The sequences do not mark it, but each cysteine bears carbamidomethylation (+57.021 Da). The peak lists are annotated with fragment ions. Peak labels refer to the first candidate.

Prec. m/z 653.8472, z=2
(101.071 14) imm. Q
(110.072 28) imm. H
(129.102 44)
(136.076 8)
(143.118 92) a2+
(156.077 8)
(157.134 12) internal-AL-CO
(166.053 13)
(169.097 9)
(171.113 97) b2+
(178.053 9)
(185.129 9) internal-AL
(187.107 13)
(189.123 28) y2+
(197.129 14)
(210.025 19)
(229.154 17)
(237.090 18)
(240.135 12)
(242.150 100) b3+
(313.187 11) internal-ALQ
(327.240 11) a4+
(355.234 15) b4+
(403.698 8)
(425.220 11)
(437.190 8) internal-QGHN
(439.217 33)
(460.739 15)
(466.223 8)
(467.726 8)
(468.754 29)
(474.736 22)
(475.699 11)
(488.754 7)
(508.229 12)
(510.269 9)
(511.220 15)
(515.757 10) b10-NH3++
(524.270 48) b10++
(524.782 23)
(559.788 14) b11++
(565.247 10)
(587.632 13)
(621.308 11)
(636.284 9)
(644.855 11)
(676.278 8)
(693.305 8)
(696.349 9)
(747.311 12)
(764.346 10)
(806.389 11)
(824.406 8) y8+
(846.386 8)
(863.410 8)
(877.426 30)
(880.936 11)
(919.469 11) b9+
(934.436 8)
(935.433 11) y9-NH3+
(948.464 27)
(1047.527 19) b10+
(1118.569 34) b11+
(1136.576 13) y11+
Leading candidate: AVALQQGHNQAVA
How sure: confident
Alternative assignments: n/a
Modified residues: none
Bond coverage: 7 of 12
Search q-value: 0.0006
Source protein: Ankyrin-2 (ANK2, Q01484)
Location: 168-180
Protein's organism: Homo sapiens
Precursor neutral mass: 1305.680 Da
Specificity: one end was not made by the enzyme

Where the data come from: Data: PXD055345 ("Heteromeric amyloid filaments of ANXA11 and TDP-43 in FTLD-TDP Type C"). The origin of the sample is Homo sapiens. Conditions of this sample: material: prefrontal cortex, sarkosyl-insoluble filament extract; clinical group: FTLD-TDP type C; extract: sarkosyl-insoluble, chymotrypsin digest; fraction: 2. Proteins were subjected to digestion with chymotrypsin. The measurements used Q Exactive Plus as the mass spectrometer and HCD for fragmentation.